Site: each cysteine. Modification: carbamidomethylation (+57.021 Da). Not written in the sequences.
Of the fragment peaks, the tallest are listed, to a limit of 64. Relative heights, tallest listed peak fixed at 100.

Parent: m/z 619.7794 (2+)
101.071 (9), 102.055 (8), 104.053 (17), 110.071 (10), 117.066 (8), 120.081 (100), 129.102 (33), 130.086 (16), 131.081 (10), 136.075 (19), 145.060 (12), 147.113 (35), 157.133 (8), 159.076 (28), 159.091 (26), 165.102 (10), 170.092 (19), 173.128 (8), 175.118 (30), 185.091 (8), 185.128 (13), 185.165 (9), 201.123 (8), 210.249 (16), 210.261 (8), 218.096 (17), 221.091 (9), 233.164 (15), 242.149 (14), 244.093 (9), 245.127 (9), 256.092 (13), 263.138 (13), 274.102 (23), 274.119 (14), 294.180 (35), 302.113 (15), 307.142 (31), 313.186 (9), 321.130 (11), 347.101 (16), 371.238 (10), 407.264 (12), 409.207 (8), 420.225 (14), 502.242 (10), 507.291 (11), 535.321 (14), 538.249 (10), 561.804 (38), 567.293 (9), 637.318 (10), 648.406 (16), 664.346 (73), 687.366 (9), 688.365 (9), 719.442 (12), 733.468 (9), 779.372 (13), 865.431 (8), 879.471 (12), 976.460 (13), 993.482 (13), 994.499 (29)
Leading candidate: TGDWDPFLCK 99%
Modifications: only the fixed ones
Chemical formula: C56H79N13O17S
Calculated monoisotopic mass: 1237.5438 Da
Precursor error: +0.4 ppm
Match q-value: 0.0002
Order taken from the database: T1-G2
Fragment ions:
147.113 → y1+
307.142 → y2+
420.225 → y3+
567.293 → y4+
664.346 → y5+
779.372 → y6+
159.076 → b2+
274.102 → b3+
129.102 → y1-H2O+
130.086 → y1-NH3+
256.092 → b3-H2O+
131.081 → a2+
120.081 → imm F
159.091 → imm W
Probably co-isolated: SGVDCAIQLFK [z=2] - b2+ 145.060, y2+ 294.180, y3+ 407.264, y4+ 535.321, y5+ 648.406, y6+ 719.442, y7+ 879.471, y8+ 994.499

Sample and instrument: The sample under study is from Actinia fragacea. SDT lysis with sonication (tissues homogenised), FASP with trypsin digestion, C18 desalting; nano-LC-MS/MS on PepMap C18 column, Q Exactive HF, positive mode, data-dependent top-15 acquisition. The sample: material: nematocysts; extract: SDT buffer protein extract, trypsin digest. Digestion protease: trypsin. The instrument in this experiment was Q Exactive HF.